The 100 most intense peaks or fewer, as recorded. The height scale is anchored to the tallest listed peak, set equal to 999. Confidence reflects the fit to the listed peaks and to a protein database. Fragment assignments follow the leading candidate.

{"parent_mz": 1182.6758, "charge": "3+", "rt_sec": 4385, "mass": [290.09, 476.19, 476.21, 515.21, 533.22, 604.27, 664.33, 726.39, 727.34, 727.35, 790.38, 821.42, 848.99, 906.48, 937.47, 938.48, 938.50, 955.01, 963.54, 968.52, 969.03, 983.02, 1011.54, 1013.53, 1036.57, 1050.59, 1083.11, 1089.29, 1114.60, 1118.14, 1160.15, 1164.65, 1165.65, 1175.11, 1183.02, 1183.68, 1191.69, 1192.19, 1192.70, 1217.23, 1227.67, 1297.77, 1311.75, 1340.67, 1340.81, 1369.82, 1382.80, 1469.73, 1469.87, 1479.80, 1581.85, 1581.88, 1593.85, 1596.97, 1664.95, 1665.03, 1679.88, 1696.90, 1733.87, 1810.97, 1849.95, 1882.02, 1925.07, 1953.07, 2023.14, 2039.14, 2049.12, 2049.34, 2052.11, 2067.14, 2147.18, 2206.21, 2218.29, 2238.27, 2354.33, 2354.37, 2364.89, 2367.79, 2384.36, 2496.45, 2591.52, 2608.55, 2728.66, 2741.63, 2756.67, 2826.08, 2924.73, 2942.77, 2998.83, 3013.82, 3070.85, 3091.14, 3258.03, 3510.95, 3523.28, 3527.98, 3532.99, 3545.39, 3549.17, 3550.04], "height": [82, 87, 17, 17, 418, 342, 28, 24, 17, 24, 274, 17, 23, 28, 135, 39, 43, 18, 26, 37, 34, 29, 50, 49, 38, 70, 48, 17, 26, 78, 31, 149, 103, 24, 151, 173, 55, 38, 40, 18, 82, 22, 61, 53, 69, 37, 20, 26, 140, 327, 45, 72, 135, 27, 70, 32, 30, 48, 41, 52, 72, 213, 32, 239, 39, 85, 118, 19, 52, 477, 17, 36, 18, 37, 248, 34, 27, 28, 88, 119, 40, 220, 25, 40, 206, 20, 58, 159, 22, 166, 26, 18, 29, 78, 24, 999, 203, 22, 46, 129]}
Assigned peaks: no ion series assigned
Match: no confident match

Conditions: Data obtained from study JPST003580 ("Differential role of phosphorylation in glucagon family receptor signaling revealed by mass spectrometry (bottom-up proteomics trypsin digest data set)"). The sample is from Homo sapiens. FreeStyle 293-F lysates; anti-FLAG (or streptavidin) enrichment on AssayMap Bravo; reduction, alkylation, trypsin/Lys-C digest; nanoElute C18 80 min gradient on timsTOF Pro, DDA-PASEF and DIA-PASEF; Mascot search and Skyline quantification. Sample details: strain: FreeStyle 293-F; material: cells; treatment: GIP (1-42); dose: 1 µM; time: 10 min. For digestion, trypsin was used. Fragment masses are of low resolution, good to about 0.5 m/z.